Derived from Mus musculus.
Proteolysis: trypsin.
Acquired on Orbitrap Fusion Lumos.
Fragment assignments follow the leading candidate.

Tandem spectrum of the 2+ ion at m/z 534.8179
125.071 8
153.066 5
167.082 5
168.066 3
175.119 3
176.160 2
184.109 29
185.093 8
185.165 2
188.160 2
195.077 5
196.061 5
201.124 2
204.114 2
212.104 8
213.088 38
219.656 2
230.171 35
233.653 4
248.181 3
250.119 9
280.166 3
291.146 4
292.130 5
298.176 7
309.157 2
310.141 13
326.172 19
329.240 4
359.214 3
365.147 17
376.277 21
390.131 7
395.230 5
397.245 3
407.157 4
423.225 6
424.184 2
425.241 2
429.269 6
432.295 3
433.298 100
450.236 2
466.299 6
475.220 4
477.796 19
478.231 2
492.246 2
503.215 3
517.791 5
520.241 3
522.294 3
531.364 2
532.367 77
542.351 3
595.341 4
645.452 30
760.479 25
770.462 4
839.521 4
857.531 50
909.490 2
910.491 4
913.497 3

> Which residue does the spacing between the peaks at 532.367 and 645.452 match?
gap=113.085; residue=leucine or isoleucine (L/I); residue mass=113.084

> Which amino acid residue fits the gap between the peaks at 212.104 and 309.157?
Gap: 97.053 | Match: proline (P) | Residue mass: 97.053

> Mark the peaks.
y1 +K[TMT6plex] at 376.28; y2 +G at 433.30; y3 +V at 532.37; y4 +I at 645.45; y5 +D at 760.48; y6 +P at 857.53; y6²⁺ at 429.27; y7²⁺ +P at 477.80; b2 +NP at 212.10; b3 +P at 309.16; b4 +D at 424.18; y6-H2O at 839.52; b2-NH3 at 195.08; b3-H2O at 291.15; b3-NH3 at 292.13; b4-NH3 at 407.16; b5-NH3 at 520.24; a2 at 184.11; internal-PD-CO at 185.09; internal-PD at 213.09; internal-PPD at 310.14; internal-PDI at 326.17; internal-PPDI at 423.23; internal-PDIV at 425.24; internal-PPDIV at 522.29; cleaved tag at 230.17

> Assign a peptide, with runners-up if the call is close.
NPPDIVGK[TMT6plex]
Estimated confidence: 0.99

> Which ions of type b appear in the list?
b2, b3 and b4.

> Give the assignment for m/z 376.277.
For m/z 376.277, the assignment is y1: the last residue (K), charge 1+.

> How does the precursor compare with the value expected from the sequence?
By calculation the m/z is 534.8162, which means an error of +3.2 ppm.